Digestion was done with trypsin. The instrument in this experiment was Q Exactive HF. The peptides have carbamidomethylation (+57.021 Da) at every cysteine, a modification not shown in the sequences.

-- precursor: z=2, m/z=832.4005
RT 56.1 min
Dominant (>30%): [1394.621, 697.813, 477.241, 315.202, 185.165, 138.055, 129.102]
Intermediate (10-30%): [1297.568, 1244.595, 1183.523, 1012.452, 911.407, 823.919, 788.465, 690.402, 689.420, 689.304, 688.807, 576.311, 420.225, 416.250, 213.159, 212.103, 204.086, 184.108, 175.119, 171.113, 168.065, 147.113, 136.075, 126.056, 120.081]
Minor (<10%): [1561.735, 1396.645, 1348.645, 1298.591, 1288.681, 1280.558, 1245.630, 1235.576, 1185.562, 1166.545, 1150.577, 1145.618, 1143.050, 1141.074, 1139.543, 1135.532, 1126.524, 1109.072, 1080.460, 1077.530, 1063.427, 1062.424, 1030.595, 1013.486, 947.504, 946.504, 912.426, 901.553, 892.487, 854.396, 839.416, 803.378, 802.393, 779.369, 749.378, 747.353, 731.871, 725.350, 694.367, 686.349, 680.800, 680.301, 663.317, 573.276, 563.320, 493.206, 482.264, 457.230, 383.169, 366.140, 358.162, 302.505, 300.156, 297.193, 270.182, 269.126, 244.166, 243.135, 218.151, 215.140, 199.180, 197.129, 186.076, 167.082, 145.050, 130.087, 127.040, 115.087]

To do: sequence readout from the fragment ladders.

Neutral precursor mass: 1662.786 Da, from m/z 832.4005 at charge 2+.

Beginning at water plus a proton (19.018), read the y ions from the C-terminus:
y1 147.113: +128.095 = K
y2 218.151: +71.038 = A
y3 315.202: +97.051 = P
y4 416.250: +101.048 = T
y5 563.320: +147.070 = F
y6 694.367: +131.047 = M
y7 854.396: +160.029 = C(+57.02)
y8 911.407: +57.011 = G
y9 1012.452: +101.045 = T
y11 1183.523: +171.071 = a mass that would fit G + N
y12 1297.568: +114.045 = N
y13 1394.621: +97.053 = P
How far from the last y ion to MH+? 269.17 = a mass that would fit L/I + R

Reading the b ions from the N-terminus, with a proton (1.007) as the start:
b2 171.113: +170.106 = a mass that would fit A + V, or G + L/I
b3 270.182: +99.069 = V

That gives <170.106>VPN<171.071>TGCMFTPAK; these steps do not settle the rest.

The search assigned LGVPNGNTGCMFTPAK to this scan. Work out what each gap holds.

The gap of 170.106 is LG, calculated 170.106.
The gap of 171.071 is GN, calculated 171.064.
Peptide mass: 1662.786 Da (calculated).

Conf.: 0.99
Peaks accounted for:
y1 147.113
y2 218.151
y3 315.202
y4 416.250
y5 563.320
y6 694.367
y7 854.396
y8 911.407
y9 1012.452
y10 1126.524
y11 1183.523
y12 1297.568
y13 1394.621
y13++ 697.813
y14++ 747.353
b2 171.113
b3 270.182
y1-H2O 129.102
y1-NH3 130.087
y3-H2O 297.193
y12-NH3 1280.558
y13-H2O++ 688.807
y13-NH3++ 689.304
internal PNG 269.126
internal PNGN 383.169
Imm-F 120.081
Probably mixed in: VLEDADM[Oxidation]SKKDVDEIVLVGGSTR (3+, m/z 831.42): y1 175.119, b2 213.159, b4 457.230, y5 477.241, y6 576.311, y8 788.465, y9 901.553, y10 1030.595, y11 1145.618